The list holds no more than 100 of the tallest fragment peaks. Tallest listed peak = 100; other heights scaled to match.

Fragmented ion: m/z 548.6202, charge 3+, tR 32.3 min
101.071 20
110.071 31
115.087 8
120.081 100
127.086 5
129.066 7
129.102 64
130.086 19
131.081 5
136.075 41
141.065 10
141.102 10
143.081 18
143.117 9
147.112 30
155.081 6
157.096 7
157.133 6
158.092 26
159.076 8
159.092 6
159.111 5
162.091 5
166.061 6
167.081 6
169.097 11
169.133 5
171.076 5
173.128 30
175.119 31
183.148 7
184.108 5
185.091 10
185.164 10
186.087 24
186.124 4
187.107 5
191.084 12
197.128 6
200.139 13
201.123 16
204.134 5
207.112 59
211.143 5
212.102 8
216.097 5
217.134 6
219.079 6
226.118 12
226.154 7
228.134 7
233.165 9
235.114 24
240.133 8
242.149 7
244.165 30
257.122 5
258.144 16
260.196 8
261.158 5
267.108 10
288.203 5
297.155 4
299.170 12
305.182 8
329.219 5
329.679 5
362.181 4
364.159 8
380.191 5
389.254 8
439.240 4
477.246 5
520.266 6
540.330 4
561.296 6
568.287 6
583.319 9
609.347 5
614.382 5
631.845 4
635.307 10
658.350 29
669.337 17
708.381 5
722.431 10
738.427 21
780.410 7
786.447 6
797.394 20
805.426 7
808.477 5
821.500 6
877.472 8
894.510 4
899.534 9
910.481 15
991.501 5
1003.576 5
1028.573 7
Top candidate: SFFPHELKPGDTIR
Probability: 0.99
Next best: none
PTMs: none; Calculated monoisotopic mass: 1642.8467 Da; Bond coverage: 10 of 13; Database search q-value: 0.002; Residues the ladder does not order: S1-F3, G10-D11
Assigned peaks: 110.07 immonium H, 120.08 immonium F, 158.09 y1-NH3, 175.12 y1, 186.12 y3-H2O++, 207.11 a2, 288.20 y2, 329.68 y6++, 362.18 HEL-H2O internal, 364.16 PHE internal, 380.19 HEL internal, 389.25 y3, 477.25 PHEL internal, 561.30 y5, 583.32 y10++, 631.85 y11++, 658.35 y6, 786.45 y7, 899.53 y8, 1028.57 y9

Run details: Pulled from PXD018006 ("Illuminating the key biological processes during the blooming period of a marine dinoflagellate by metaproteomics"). Sample origin: Prorocentrum donghaiense. Recorded for this sample: material: cells (field phytoplankton); setting: coastal sea, dinoflagellate bloom area; extract: tryptic peptides, high-pH reversed-phase fraction. Digestion was done with trypsin. Instrument: Q Exactive HF (fragmentation by HCD).